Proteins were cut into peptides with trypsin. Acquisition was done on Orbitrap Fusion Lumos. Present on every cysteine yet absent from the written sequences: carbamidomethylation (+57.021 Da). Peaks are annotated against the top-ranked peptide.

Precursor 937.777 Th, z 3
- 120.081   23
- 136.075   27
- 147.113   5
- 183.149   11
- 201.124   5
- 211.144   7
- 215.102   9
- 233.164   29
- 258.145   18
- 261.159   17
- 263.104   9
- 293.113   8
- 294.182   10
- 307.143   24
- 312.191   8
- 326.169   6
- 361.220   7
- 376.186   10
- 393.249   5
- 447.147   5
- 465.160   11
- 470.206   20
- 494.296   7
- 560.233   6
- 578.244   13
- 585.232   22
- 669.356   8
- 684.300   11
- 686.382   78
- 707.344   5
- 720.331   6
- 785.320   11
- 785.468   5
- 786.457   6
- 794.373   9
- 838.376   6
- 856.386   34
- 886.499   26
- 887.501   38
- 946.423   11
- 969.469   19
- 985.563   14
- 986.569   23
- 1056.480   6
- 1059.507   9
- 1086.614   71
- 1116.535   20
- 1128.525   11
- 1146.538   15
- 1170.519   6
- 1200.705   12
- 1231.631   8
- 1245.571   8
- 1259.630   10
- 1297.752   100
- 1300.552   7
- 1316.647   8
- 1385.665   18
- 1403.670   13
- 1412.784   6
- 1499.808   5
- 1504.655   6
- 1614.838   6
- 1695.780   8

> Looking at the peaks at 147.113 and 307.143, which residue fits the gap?
Observed difference: 160.030. Matching residue: cysteine (C) with carbamidomethylation. Residue mass: 160.031.

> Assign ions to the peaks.
147.113 [y1 +K], 307.143 [y2 +C], 470.206 [y3 +Y], 585.232 [y4 +D], 684.300 [y5 +V], 856.386 [y7 +AT], 969.469 [y8 +L], 1116.535 [y9 +F], 1245.571 [y10 +E], 215.102 [b2 +VD], 720.331 [b6], 946.423 [b8 +PE], 1059.507 [b9 +L], 1146.538 [b10 +S], 1259.630 [b11 +L], 1316.647 [b12 +G], 1403.670 [b13 +S], 1695.780 [b15 +YE], 838.376 [y7-H2O], 1128.525 [b10-H2O], 1385.665 [b13-H2O], 258.145 [a3], 1231.631 [a11], 465.160 [internal-DAYD], 120.081 [F immonium], 136.075 [Y immonium]

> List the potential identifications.
VDAYDRPELSLGSYEFLATVDYCK - 99%

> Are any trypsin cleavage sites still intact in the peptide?
No missed sites.

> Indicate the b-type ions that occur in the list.
b2, b6, b8, b9, b10, b11, b12, b13 and b15.

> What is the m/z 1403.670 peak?
The signal at m/z 1403.670 corresponds to b13, namely the first 13 residues (VDAYDRPELSLGS), charge 1+.